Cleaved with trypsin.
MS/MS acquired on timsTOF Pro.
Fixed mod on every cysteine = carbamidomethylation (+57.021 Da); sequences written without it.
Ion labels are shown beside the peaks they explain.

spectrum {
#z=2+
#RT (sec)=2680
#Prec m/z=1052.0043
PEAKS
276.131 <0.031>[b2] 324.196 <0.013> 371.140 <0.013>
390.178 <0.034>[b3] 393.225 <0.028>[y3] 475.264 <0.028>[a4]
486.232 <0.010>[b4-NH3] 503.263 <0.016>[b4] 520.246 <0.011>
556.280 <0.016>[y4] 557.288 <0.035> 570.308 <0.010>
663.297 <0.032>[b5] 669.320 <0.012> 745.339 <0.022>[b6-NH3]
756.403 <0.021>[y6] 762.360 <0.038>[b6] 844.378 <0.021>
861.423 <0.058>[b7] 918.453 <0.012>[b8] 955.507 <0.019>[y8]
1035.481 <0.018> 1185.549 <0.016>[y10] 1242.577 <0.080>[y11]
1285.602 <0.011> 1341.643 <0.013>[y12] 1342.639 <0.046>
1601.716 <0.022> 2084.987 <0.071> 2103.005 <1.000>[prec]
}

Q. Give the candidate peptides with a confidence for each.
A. FQNICVVGDDAQSIYAFR [99%]

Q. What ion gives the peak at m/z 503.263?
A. m/z 503.263 is assigned as b4, that is, the first 4 residues (FQNI), charge 1+.

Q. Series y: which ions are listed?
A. y3, y4, y6, y8, y10, y11 and y12.

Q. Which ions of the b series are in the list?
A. b2, b3, b4, b5, b6, b7 and b8.